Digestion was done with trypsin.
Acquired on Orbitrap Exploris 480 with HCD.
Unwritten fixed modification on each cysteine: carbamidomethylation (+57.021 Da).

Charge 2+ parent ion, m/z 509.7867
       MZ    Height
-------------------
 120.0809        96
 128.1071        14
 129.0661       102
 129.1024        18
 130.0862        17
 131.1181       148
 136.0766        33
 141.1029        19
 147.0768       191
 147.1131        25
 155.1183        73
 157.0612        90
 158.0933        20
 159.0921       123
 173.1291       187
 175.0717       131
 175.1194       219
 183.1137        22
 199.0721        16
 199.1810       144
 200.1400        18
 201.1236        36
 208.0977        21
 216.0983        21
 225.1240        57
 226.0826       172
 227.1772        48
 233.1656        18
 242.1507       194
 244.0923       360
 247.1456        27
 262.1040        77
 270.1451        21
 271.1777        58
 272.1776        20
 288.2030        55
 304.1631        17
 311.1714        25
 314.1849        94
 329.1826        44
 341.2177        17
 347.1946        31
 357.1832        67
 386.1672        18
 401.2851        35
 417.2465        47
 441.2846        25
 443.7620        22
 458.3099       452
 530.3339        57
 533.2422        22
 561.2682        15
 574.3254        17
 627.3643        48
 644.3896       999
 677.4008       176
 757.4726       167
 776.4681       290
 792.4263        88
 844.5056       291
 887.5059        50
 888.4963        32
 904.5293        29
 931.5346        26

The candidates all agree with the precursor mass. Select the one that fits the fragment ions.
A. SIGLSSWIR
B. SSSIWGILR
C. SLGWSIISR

B
Looking at matched b and y ions, we get 4 for A, 11 for B and 3 for C.

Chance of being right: 99%
Matched peaks: {"a_2": 147.0768, "b_2-H2O": 157.0612, "y_1-NH3": 158.0933, "immonium W": 159.0921, "internal SI-CO": 173.1291, "b_2": 175.0717, "y_1": 175.1194, "internal SI-H2O": 183.1137, "internal IL-CO": 199.1810, "internal SI": 201.1236, "internal IL": 227.1772, "b_3-H2O": 244.0923, "b_3": 262.1040, "y_2-NH3": 271.1777, "y_2": 288.2030, "y_5-NH3++": 314.1849, "y_3": 401.2851, "y_4-NH3": 441.2846, "y_4": 458.3099, "b_5": 561.2682, "y_5-NH3": 627.3643, "y_5": 644.3896, "y_6": 757.4726, "y_7": 844.5056, "y_8": 931.5346}
Likely also present: LQVFLLER, charge 2, m/z 509.31; its peaks: b_2 242.1507, y_2 304.1631, b_3 341.2177, y_3 417.2465, y_4 530.3339, y_5 677.4008, y_6 776.4681, y_7 904.5293